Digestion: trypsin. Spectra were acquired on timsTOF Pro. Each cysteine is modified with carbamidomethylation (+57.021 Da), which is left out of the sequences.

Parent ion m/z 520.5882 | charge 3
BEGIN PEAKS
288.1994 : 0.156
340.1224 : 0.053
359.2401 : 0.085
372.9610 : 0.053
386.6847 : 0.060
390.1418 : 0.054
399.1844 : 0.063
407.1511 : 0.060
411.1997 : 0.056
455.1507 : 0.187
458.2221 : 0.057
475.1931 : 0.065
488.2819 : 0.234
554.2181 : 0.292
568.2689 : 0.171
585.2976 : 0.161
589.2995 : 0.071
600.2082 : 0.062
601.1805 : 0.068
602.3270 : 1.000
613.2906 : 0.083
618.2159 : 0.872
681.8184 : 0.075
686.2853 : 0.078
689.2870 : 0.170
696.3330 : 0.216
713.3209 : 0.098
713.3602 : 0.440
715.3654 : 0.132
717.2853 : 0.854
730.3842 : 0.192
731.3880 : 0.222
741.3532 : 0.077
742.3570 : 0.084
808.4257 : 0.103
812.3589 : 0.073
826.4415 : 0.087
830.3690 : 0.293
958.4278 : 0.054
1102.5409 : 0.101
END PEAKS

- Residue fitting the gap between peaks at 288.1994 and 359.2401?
  Gap 71.0407: alanine (A), residue mass 71.0371.

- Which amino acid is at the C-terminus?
  Arginine, written R.

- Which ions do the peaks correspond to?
  m/z 288.1994: y2
m/z 340.1224: int. DSH
m/z 359.2401: y3
m/z 455.1507: int. DSHD
m/z 488.2819: y4
m/z 585.2976: y5-NH3
m/z 589.2995: y10-NH3^2
m/z 600.2082: b5-H2O
m/z 602.3270: y5
m/z 618.2159: b5
m/z 689.2870: a6
m/z 713.3602: y6-NH3
m/z 717.2853: b6
m/z 730.3842: y6
m/z 812.3589: b7-H2O
m/z 826.4415: y7-NH3
m/z 830.3690: b7
m/z 958.4278: b8

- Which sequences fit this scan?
  YDSHDVLQNEALR (prob. 99%)

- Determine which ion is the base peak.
  m/z 602.3270 is y5: the last 5 residues (NEALR), charge 1+.

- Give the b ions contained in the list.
  b5, b6, b7 and b8.

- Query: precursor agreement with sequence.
  Theoretical m/z 520.5865; mass error +3.3 ppm.

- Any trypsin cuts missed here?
  Zero missed sites.